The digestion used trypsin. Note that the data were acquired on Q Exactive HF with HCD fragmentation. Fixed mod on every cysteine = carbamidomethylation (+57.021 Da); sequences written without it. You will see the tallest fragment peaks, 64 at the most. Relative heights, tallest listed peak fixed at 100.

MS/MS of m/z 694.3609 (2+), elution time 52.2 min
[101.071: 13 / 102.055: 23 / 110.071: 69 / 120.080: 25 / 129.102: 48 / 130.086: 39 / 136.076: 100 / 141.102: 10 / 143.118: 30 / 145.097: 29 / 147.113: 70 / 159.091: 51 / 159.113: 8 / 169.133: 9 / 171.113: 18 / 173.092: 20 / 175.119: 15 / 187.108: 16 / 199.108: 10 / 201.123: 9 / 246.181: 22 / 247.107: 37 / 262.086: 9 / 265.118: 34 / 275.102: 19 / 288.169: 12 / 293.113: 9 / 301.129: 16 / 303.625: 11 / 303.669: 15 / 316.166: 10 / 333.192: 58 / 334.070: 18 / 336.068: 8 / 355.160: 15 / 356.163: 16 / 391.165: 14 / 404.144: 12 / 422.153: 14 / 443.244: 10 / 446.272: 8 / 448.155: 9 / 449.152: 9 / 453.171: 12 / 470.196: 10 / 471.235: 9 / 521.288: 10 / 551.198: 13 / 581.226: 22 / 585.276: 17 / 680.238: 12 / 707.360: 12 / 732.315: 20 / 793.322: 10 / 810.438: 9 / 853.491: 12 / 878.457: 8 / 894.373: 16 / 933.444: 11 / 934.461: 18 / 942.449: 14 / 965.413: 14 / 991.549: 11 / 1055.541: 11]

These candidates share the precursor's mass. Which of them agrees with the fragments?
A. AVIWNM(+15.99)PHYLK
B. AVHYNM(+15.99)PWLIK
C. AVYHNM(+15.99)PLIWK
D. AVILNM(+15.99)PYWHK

C

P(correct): 99%
What each peak is:
147.113	y(1)
333.192	y(2)
446.272	y(3)
171.113	b(2)
471.235	b(4)
585.276	b(5)
732.315	b(6)
942.449	b(8)
1055.541	b(9)
129.102	y(1)-H2O
130.086	y(1)-NH3
853.491	y(7)-CH4SO
316.166	b(3)-H2O
878.457	b(8)-CH4SO
143.118	a(2)
262.086	NM(+15.99) internal
301.129	YH internal
110.071	Imm-H
136.076	Imm-Y
159.091	Imm-W